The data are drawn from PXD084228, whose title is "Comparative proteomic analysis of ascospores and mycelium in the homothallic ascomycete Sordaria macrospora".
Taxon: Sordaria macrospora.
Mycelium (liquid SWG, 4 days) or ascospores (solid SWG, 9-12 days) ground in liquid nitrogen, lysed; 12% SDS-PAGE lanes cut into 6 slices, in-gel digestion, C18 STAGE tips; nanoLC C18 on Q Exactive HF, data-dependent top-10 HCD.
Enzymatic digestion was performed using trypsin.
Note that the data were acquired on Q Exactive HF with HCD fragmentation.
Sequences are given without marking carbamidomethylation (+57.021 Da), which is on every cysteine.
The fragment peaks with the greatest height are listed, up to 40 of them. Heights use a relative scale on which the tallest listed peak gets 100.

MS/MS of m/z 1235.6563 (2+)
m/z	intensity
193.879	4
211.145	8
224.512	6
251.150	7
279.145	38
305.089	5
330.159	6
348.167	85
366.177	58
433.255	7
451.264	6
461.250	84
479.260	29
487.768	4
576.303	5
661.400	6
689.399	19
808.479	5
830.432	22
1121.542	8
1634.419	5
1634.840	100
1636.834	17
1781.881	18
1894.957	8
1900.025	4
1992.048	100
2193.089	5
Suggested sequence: (fo)-HLSLPLFPTTTIGSFPQTSEIR
Assignment confidence: 40%
Alternatives: other (prob. 60%)
Precursor neutral mass: 2469.298 Da
Peaks accounted for: LP internal = 211.145, a2 = 251.150, b2 = 279.145, b3-H2O = 348.167, b3 = 366.177, a4 = 451.264, b4-H2O = 461.250, b4 = 479.260, b5 = 576.303, a6 = 661.400, b6 = 689.399, y7 = 830.432, y10 = 1121.542, y15 = 1634.840, y16 = 1781.881, y17 = 1894.957, y18 = 1992.048